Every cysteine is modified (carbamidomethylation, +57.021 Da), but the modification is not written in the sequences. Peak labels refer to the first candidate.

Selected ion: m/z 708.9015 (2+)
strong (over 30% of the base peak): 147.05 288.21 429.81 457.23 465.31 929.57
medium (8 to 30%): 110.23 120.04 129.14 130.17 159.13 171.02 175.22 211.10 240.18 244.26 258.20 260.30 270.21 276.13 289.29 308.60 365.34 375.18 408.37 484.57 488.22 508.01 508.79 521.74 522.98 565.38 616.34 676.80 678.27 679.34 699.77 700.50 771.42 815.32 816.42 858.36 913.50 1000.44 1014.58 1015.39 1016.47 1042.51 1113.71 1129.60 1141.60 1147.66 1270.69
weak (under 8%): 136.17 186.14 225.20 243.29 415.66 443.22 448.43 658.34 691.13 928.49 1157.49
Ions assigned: nothing assigned
Interpretation: not identified

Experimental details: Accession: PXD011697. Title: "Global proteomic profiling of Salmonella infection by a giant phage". Sample from Salmonella phage SPN3US. Cells pelleted, boiled in SDS buffer, separated on 12% SDS-PAGE, each lane cut into six slices, reduced (TCEP), alkylated (iodoacetamide), trypsin digested in gel; HPLC-ESI-MS/MS on Orbitrap Fusion Lumos. Conditions of this sample: material: cells; medium: M9CA medium with glucose. Proteolysis: trypsin. Recorded on Orbitrap Fusion Lumos. Fragments were measured at unit resolution, so match them within 0.5 m/z.